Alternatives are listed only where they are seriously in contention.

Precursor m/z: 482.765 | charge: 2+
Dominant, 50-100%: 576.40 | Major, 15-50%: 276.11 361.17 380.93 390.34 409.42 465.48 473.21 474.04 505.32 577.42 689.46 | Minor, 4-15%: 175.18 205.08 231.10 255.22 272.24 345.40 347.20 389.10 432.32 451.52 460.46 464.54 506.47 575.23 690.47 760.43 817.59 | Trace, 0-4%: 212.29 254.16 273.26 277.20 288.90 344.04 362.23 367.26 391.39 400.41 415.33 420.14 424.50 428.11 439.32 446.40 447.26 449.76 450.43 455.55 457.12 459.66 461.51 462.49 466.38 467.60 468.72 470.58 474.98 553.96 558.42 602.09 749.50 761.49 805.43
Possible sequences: {"FGAIADSKR": "99%"}
Mods: none
Chemical formula: C42H69N13O13
Calculated monoisotopic mass: 963.5138 Da
Explained intensity: 66%
Bonds covered: 7 of 8
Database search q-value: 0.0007
Observed mass: 963.515 Da
Order not fixed by the main ion series: S7-K8
Annotated peaks: [(175.18, "y1"), (390.34, "y3"), (505.32, "y4"), (576.40, "y5"), (689.46, "y6"), (345.40, "y6^2+"), (760.43, "y7"), (380.93, "y7^2+"), (817.59, "y8"), (409.42, "y8^2+"), (205.08, "b2"), (276.11, "b3"), (575.23, "b6"), (474.04, "p-H2O^2+"), (391.39, "y3 13C"), (506.47, "y4 13C"), (577.42, "y5 13C"), (690.47, "y6 13C"), (761.49, "y7 13C")]

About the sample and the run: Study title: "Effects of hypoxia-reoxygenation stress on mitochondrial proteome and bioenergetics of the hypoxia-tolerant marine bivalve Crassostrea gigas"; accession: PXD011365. Sample origin: Magallana gigas. For digestion, trypsin was used. The peptide ions were fragmented by CID. The fragment scans are low resolution (about ±0.5 m/z).